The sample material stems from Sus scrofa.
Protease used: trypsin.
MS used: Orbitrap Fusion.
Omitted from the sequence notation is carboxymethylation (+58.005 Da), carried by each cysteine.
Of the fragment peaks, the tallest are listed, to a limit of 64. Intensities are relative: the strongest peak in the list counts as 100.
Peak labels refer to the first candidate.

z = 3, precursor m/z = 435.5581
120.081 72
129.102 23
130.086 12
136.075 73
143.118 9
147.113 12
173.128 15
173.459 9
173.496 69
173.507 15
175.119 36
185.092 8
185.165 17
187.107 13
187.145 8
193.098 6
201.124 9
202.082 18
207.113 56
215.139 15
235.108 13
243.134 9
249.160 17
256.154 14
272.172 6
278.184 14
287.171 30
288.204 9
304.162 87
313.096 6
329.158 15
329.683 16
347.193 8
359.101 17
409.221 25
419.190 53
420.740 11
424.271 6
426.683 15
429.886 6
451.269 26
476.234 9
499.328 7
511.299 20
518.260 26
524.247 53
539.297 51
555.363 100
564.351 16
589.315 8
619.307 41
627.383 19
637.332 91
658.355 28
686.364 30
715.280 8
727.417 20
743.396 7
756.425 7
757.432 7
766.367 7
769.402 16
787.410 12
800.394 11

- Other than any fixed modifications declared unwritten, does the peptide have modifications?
  None.

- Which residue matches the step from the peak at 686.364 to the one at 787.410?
  Gap 101.046: threonine (T), residue mass 101.048.

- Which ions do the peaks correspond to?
  175.119	y1
304.162	y2
419.190	y3
518.260	y4
619.307	y5
766.367	y6
329.158	b3
539.297	b5
686.364	b6
787.410	b7
769.402	b7-18
511.299	a5
429.886	parent-17^3
424.271	internal GRPL
120.081	imm. F

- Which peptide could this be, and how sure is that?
  DGRPLFTVDER (confidence 99%)

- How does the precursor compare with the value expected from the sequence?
  theoretical_mz=435.5580; error=+0.3 ppm.

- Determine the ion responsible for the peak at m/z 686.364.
  Peak at m/z 686.364, assigned b6: the first 6 residues (DGRPLF), charge 1+.